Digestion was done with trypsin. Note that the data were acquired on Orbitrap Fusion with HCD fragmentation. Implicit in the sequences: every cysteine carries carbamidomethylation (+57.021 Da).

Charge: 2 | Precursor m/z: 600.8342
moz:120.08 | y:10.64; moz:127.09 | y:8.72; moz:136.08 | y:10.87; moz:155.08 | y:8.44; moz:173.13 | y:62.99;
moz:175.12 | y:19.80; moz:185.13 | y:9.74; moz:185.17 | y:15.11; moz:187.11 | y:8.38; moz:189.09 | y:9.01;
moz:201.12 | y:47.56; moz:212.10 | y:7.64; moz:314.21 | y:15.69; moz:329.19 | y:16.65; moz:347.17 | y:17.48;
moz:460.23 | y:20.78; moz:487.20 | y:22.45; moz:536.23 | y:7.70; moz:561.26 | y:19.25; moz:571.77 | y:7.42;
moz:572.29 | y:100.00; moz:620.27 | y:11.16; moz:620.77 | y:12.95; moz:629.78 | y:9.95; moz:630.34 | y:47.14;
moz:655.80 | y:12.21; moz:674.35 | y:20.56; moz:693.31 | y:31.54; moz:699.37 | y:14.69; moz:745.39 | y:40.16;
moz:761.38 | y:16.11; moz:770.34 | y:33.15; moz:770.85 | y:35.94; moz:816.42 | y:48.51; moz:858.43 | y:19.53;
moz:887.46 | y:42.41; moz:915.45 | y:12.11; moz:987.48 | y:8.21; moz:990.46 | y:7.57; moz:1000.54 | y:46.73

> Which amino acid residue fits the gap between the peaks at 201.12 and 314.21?
The spacing of 113.09 matches leucine or isoleucine (L/I), whose residue mass is 113.08.

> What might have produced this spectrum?
- TVLAAAIVDGDR [near certain, 99%]

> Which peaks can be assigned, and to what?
{"173.13": "a2+", "175.12": "y1+", "185.13": "internal LA", "201.12": "b2+", "314.21": "b3+", "347.17": "y3+", "561.26": "y5+", "674.35": "y6+", "745.39": "y7+", "816.42": "y8+", "887.46": "y9+", "1000.54": "y10+"}

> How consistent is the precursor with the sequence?
Compared with the calculated m/z (600.8328), the error amounts to +2.4 ppm.

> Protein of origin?
Serine/threonine-protein kinase MRCK beta (Cdc42bpb, Q7TT49), residues 1243 to 1254.